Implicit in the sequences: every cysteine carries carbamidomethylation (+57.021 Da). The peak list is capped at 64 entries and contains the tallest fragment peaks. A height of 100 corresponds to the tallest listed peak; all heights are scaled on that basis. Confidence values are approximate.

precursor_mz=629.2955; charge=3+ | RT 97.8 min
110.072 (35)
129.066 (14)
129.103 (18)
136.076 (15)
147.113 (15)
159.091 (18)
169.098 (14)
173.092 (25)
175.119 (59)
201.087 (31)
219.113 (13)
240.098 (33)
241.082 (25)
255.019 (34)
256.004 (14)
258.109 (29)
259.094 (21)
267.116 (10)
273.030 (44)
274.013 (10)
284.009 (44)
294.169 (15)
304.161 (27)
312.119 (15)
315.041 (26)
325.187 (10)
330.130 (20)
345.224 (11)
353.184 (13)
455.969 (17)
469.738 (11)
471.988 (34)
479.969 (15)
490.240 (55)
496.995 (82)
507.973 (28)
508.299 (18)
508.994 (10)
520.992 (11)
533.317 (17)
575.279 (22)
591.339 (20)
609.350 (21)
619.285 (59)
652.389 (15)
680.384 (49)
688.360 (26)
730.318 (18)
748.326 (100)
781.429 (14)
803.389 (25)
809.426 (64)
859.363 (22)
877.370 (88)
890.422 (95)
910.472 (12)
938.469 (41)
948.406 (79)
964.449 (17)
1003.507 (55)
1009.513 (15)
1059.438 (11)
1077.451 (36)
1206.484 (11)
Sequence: HRTLTAEEAEEEWER (0.99)
Mods: none
Molecular formula: C79H120N24O30
Share of listed intensity explained: 56%
Protein: General transcription factor IIF subunit 1 (GTF2F1, P35269)
Species: Homo sapiens
Neutral mass: 1884.865 Da
Peak labels:
m/z 110.072: Imm-H
m/z 159.091: Imm-W
m/z 173.092: int TA
m/z 175.119: y1
m/z 201.087: int AE
m/z 241.082: int EE-H2O
m/z 259.094: int EE
m/z 294.169: b2
m/z 304.161: y2
m/z 312.119: int AEE-H2O
m/z 330.130: int AEE
m/z 469.738: b8 2+
m/z 490.240: y3
m/z 508.299: b4
m/z 591.339: b5-H2O
m/z 609.350: b5
m/z 619.285: y4
m/z 652.389: a6
m/z 680.384: b6
m/z 730.318: y5-H2O
m/z 748.326: y5
m/z 781.429: a7
m/z 809.426: b7
m/z 859.363: y6-H2O
m/z 877.370: y6
m/z 910.472: a8
m/z 938.469: b8
m/z 948.406: y7
m/z 1009.513: b9
m/z 1059.438: y8-H2O
m/z 1077.451: y8
m/z 1206.484: y9

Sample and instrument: In terms of species, the sample is from Homo sapiens. The sample: strain: HEK293T; material: cells; method: Q Exactive, data-dependent MS/MS. Cleaved with trypsin. The fragmentation method was HCD.